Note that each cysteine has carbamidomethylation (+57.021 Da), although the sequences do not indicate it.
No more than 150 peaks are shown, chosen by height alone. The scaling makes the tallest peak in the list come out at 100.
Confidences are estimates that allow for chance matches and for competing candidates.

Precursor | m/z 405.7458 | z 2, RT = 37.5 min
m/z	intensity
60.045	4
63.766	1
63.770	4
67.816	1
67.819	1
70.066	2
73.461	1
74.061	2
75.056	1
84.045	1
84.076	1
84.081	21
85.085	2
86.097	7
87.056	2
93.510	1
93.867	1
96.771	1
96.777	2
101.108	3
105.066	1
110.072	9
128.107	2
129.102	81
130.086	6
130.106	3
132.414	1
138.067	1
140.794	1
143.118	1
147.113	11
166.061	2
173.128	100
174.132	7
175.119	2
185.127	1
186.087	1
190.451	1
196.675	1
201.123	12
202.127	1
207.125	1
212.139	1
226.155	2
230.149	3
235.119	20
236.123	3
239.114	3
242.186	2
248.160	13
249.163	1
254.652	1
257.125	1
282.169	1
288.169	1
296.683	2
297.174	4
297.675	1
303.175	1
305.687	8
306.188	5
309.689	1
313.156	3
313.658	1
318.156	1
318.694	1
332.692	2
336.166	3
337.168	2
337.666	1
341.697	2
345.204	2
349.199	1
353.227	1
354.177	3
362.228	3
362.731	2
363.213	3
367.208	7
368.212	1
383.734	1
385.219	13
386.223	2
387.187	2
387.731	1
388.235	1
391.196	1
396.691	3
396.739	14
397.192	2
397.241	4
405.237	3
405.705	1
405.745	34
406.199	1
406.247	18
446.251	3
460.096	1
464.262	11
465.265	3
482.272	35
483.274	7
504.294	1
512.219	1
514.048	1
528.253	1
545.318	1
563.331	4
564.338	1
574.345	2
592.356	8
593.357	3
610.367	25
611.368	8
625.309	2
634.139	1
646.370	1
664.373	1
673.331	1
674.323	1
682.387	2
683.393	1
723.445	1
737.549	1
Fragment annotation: 147.113 (y1), 248.160 (y2), 385.219 (y3), 482.272 (y4), 610.367 (y5), 305.687 (y5^2), 723.445 (y6), 362.228 (y6^2), 201.123 (b2), 563.331 (b5), 282.169 (b5^2), 664.373 (b6), 332.692 (b6^2), 129.102 (y1-H2O), 130.086 (y1-NH3), 230.149 (y2-H2O), 367.208 (y3-H2O), 464.262 (y4-H2O), 592.356 (y5-H2O), 296.683 (y5-H2O^2), 297.174 (y5-NH3^2), 353.227 (y6-H2O^2), 545.318 (b5-H2O), 646.370 (b6-H2O), 60.045 (a1), 173.128 (a2), 396.739 (precursor-H2O^2), 405.745 (precursor^2), 207.125 (int. PH-CO), 226.155 (int. KP), 235.119 (int. PH), 239.114 (int. HT), 242.186 (int. IK), 318.156 (int. PHT-H2O), 336.166 (int. PHT), 363.213 (int. KPH), 70.066 (immonium P), 74.061 (immonium T), 84.081 (immonium K-NH3), 86.097 (immonium L/I), 101.108 (immonium K), 110.072 (immonium H), 85.085 (immonium K-NH3+i), 130.106 (y1-H2O+i), 174.132 (a2+i), 202.127 (b2+i), 236.123 (int. PH+i), 249.163 (y2+i), 297.675 (y5-NH3^2+i), 306.188 (y5^2+i), 362.731 (y6^2+i), 368.212 (y3-H2O+i), 386.223 (y3+i), 397.241 (precursor-H2O^2+i), 406.247 (precursor^2+i), 465.265 (y4-H2O+i), 483.274 (y4+i), 564.338 (b5+i), 593.357 (y5-H2O+i), 611.368 (y5+i)
Potential peptides: {"SIKPHTK": "99%"}
Modified residues: none
Molecular formula: C36H63N11O10
Precursor error: +1.4 ppm
Explained intensity: 89%
Backbone bonds with an ion: 6 of 6
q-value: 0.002
Observed mass: 809.477 Da
Specificity: one end was not made by the enzyme
Stretches of unproven order: none

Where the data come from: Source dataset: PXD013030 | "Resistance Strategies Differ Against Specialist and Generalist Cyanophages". The sample: organism: Synechococcus; treatment: cyanophage infection. Proteins were digested with trypsin. Data were collected with HCD fragmentation on Q Exactive.